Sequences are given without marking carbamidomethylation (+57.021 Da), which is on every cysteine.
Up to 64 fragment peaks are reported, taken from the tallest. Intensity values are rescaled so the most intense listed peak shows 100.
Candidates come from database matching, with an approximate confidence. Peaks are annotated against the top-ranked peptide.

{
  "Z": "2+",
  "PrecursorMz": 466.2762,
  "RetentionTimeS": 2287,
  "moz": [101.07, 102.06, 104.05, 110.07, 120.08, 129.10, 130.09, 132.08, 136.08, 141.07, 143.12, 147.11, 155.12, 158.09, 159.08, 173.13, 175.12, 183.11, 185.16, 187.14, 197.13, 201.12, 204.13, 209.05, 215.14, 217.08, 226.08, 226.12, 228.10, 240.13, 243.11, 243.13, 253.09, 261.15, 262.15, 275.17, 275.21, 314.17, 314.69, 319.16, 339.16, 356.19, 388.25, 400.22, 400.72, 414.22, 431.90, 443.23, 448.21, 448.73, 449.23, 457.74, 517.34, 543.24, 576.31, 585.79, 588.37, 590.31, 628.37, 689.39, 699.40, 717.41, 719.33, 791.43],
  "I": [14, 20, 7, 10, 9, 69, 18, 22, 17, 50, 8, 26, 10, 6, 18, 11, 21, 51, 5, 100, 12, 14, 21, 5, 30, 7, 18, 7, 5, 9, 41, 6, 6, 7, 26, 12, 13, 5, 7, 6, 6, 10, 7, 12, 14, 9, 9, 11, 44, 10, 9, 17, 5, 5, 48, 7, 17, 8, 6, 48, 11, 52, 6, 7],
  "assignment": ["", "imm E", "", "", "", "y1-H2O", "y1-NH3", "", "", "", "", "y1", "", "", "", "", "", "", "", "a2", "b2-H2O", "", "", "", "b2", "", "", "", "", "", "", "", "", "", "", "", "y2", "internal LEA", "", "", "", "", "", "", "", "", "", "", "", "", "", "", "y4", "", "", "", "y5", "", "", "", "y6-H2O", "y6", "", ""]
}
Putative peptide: TLEALEKK
How sure: 0.90
Competing matches: TLEASLGLK, probability 0.05
PTMs: none | Formula: C41H74N10O14 | Mass error: -0.8 ppm | From protein: Mast cell-expressed membrane protein 1 (Mcemp1, Q9D8U6) | Position in protein: 169-176 | Observed mass: 930.538 Da | Order taken from the database: T1-L2, L5-E6

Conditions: The sample originates from Mus musculus. Sample details: genotype: wild type; material: lung; extract: integral membrane fraction (carbonate-extracted); time: adult. The digestion used trypsin.